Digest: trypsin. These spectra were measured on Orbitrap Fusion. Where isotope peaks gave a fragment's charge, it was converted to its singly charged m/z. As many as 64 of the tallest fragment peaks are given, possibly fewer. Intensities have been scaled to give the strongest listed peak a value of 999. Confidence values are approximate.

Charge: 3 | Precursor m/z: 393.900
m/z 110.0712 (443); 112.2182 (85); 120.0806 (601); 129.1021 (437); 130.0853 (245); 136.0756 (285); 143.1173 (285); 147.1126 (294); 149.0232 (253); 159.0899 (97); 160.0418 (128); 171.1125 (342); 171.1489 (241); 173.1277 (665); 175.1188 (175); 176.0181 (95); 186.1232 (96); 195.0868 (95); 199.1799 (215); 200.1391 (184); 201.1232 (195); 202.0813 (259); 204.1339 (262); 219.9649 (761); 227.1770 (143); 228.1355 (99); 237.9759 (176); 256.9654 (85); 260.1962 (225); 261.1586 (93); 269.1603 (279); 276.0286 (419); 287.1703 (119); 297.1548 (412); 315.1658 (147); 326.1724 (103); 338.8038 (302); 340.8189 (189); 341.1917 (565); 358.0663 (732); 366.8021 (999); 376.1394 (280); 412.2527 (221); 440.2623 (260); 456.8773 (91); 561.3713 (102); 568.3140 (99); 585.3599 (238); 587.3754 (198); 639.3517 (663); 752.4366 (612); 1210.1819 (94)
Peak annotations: 110.0712 is imm. H; 129.1021 is y1-H2O; 130.0853 is y1-NH3; 143.1173 is a2; 147.1126 is y1; 171.1125 is b2; 186.1232 is y2-H2O; 200.1391 is a3; 202.0813 is internal GGS; 204.1339 is y2; 228.1355 is b3; 287.1703 is a4; 297.1548 is b4-H2O; 315.1658 is b4; 341.1917 is y3; 412.2527 is internal LAQV; 440.2623 is y4; 568.3140 is y5; 639.3517 is y6; 752.4366 is y7
Putative peptide: LGGSILAQVHGK
ID confidence: 0.99
Next best: none
Modifications: none; Calculated monoisotopic mass: 1178.6772 Da; Matched intensity: 41%; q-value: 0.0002; Observed mass: 1178.678 Da